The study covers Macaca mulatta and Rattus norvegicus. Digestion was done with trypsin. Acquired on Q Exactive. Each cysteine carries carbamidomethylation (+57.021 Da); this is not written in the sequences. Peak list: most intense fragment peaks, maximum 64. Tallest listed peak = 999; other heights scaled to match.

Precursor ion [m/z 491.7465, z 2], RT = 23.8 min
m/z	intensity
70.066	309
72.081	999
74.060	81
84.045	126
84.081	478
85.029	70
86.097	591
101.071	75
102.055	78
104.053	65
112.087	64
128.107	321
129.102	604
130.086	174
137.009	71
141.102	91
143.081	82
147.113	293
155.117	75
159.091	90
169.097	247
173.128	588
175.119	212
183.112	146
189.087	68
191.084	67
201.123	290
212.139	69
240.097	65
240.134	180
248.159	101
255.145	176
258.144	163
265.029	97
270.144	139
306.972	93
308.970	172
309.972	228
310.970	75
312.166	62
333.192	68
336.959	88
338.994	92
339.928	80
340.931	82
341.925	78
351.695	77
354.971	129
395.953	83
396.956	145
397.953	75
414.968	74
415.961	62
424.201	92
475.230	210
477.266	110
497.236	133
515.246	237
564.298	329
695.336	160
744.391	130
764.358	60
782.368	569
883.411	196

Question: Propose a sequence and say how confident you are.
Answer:
1) VTSMSTQTK 99%

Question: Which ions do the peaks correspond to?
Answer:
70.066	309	unknown
72.081	999	Imm-V
74.060	81	Imm-T
84.045	126	Imm-Q-NH3
84.081	478	Imm-K-NH3
85.029	70	unknown
86.097	591	unknown
101.071	75	Imm-Q
102.055	78	unknown
104.053	65	Imm-M
112.087	64	unknown
128.107	321	unknown
129.102	604	y(1)-H2O
130.086	174	y(1)-NH3
137.009	71	unknown
141.102	91	unknown
143.081	82	unknown
147.113	293	y(1)
155.117	75	unknown
159.091	90	unknown
169.097	247	unknown
173.128	588	a(2)
175.119	212	unknown
183.112	146	b(2)-H2O
189.087	68	unknown
191.084	67	unknown
201.123	290	b(2)
212.139	69	unknown
240.097	65	unknown
240.134	180	unknown
248.159	101	y(2)
255.145	176	unknown
258.144	163	unknown
265.029	97	unknown
270.144	139	b(3)-H2O
306.972	93	unknown
308.970	172	unknown
309.972	228	unknown
310.970	75	unknown
312.166	62	unknown
333.192	68	unknown
336.959	88	unknown
338.994	92	unknown
339.928	80	unknown
340.931	82	unknown
341.925	78	unknown
351.695	77	unknown
354.971	129	unknown
395.953	83	unknown
396.956	145	unknown
397.953	75	unknown
414.968	74	unknown
415.961	62	unknown
424.201	92	unknown
475.230	210	unknown
477.266	110	y(4)
497.236	133	unknown
515.246	237	unknown
564.298	329	y(5)
695.336	160	y(6)
744.391	130	unknown
764.358	60	y(7)-H2O
782.368	569	y(7)
883.411	196	y(8)

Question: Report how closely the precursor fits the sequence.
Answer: Taking 491.7473 as the calculated m/z, the error equals -1.7 ppm.

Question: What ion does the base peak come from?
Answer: m/z 72.081 is assigned as Imm-V, that is, the immonium ion of valine.

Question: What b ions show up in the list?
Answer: b2.